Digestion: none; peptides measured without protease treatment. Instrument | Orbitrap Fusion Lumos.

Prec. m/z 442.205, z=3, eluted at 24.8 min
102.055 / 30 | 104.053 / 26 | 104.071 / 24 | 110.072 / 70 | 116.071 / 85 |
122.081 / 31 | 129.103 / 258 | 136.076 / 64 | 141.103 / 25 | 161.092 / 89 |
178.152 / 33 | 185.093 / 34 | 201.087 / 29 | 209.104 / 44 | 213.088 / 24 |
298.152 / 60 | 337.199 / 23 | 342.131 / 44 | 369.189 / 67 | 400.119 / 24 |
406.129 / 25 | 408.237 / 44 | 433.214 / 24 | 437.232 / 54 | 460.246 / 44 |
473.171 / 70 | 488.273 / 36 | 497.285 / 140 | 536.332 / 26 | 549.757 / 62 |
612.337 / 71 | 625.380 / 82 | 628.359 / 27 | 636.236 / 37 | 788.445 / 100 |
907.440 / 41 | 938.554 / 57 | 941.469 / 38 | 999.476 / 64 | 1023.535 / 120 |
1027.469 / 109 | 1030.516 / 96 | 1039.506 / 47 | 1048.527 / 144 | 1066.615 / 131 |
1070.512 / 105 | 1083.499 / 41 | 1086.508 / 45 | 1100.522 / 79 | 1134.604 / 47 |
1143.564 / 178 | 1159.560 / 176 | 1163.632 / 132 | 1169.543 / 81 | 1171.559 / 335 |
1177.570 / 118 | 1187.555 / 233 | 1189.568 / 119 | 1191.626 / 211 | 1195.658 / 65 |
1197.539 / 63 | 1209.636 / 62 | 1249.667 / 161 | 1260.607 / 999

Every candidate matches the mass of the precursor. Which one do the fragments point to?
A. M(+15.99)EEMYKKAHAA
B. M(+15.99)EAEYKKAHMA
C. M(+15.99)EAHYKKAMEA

Candidate A.

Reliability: secure
Peaks accounted for:
- y2, 161.092
- y3, 298.152
- y4, 369.189
- y5, 497.285
- y6, 625.380
- y7, 788.445
- y8^2+, 460.246
- y9, 1048.527
- y10, 1177.570
- b3, 406.129
- b8, 1027.469
- y9-H2O, 1030.516
- y10-H2O, 1159.560
- b2-CH4SO, 213.088
- b3-CH4SO, 342.131
- b4-CH4SO, 473.171
- b5-CH4SO, 636.236
- b9-CH4SO, 1100.522
- b10-CH4SO, 1171.559
- internal KAH, 337.199
- internal KAHA, 408.237
- Imm-E, 102.055
- Imm-M, 104.053
- Imm-H, 110.072
- Imm-Y, 136.076